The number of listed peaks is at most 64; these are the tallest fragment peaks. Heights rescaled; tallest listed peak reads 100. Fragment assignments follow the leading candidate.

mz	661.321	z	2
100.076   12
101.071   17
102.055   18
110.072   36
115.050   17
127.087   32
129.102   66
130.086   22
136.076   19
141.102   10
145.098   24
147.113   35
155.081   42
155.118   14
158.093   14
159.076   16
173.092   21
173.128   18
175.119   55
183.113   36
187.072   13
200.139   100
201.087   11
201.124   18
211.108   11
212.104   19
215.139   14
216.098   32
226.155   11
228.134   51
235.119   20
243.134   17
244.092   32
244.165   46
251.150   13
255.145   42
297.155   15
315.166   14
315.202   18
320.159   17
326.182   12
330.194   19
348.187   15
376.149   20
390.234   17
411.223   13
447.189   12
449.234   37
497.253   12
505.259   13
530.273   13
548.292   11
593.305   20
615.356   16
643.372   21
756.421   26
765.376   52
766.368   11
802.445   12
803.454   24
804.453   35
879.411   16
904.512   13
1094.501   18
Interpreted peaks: 147.113 y1 +K, 390.234 y4 +AAT, 505.259 y5 +D, 765.376 y7 +PY, 879.411 y8 +N, 1094.501 y10 +SQ, 228.134 b2 +NL, 315.166 b3 +S, 129.102 y1-H2O, 130.086 y1-NH3, 211.108 b2-NH3, 297.155 b3-H2O, 200.139 a2, 376.149 internal-PYD, 447.189 internal-PYDA, 101.071 imm(Q), 136.076 imm(Y)
Peptide matches: {"NLSQNPYDAATK": 0.99}
Chemical formula: C56H88N16O21; Share of listed intensity explained: 33%; Cleavages seen: 7 of 11; Protein match: Phospholipase A-2-activating protein (NCU00880, Q7SFF1); Residues: 434-445; Protein's organism: Neurospora crassa; Peptide ends: one end was not made by the enzyme

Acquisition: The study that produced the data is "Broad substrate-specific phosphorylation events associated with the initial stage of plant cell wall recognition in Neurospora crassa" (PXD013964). Species sampled: Neurospora crassa. Recorded for this sample: strain: FGSC 2489; genotype: wild type; medium: Vogel's salts, pre-grown on 2% sucrose; treatment: glucomannodextrins; dose: 2 mM; time: 2 minute. For digestion, trypsin was used. What were the spectra measured on? Q Exactive.